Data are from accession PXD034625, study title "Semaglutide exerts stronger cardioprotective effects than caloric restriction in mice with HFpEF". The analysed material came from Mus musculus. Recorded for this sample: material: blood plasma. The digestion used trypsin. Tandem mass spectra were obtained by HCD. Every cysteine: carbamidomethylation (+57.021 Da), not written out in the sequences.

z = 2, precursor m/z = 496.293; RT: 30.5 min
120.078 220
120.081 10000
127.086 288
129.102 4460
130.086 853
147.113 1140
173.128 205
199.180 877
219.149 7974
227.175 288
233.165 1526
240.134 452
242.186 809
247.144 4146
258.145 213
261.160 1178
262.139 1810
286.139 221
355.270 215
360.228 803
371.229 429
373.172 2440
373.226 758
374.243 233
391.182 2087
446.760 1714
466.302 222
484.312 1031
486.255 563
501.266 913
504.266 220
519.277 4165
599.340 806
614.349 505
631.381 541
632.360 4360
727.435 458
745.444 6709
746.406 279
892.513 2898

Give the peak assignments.
y1 +K = 147.113 | y2 +D = 262.139 | y3 +E = 391.182 | y4 +K = 519.277 | y5 +I = 632.360 | y6 +L = 745.444 | y6++ = 373.226 | y7 +F = 892.513 | y7++ = 446.760 | b2 +VF = 247.144 | b3 +L = 360.228 | y1-H2O = 129.102 | y1-NH3 = 130.086 | y3-H2O = 373.172 | y4-H2O = 501.266 | y5-H2O = 614.349 | y6-H2O = 727.435 | a2 = 219.149 | internal LI-CO = 199.180 | internal LI = 227.175 | internal FL-CO = 233.165 | internal KE-H2O = 240.134 | internal IK = 242.186 | internal KE = 258.145 | internal FL = 261.160 | internal LIK = 355.270 | internal IKE = 371.229 | internal FLI = 374.243 | internal LIKE = 484.312 | internal IKED = 486.255 | immonium F = 120.081

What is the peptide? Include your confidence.
VFLIKEDK
ID confidence: 99%

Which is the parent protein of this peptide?
Hemopexin (Hpx, Q91X72), residues 107 to 114 (other genes whose proteins hold it: 1).

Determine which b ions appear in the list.
b2 and b3.